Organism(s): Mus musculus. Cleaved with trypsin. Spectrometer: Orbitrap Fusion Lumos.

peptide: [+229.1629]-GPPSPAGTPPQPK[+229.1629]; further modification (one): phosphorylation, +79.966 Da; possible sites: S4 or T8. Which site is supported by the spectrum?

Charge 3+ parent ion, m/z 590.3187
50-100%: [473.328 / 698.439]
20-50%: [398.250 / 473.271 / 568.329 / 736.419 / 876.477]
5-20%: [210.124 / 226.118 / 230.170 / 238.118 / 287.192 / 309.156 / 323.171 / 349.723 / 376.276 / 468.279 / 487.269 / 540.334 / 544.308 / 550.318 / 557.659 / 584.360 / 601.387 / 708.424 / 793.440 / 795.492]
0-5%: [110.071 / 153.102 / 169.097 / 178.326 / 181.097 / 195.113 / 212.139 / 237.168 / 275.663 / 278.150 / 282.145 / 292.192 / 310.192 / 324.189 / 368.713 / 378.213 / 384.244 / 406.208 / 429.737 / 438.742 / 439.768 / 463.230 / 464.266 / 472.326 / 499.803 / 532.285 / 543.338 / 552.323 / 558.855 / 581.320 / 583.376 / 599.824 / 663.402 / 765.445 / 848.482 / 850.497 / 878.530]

[+229.1629]-GPPSPAGT[+79.9663]PPQPK[+229.1629], modified at T8. Checked against b4 at 568.329, b6 at 736.419 and b7 at 793.440: T8 fits, no fit for S4.

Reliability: 99%
Peak annotations: 169.10 (int. PA), 195.11 (int. PP), 226.12 (int. PQ), 230.17 (whole tag), 237.17 (y2++), 282.15 (int. PPS), 287.19 (b1), 323.17 (int. PPQ), 349.72 (y4++), 376.28 (y1), 384.24 (b2), 398.25 (y5++), 439.77 (y6-H3PO4++), 468.28 (y7-H3PO4++), 473.33 (y2), 540.33 (a4), 550.32 (b4-H2O), 552.32 (y9-H3PO4++), 557.66 (precursor-H3PO4+++), 568.33 (b4), 583.38 (y3-H2O), 584.36 (y3-NH3), 601.39 (y3), 698.44 (y4), 708.42 (a6), 736.42 (b6), 765.45 (a7), 793.44 (b7), 795.49 (y5), 876.48 (b8-H3PO4), 878.53 (y6-H3PO4)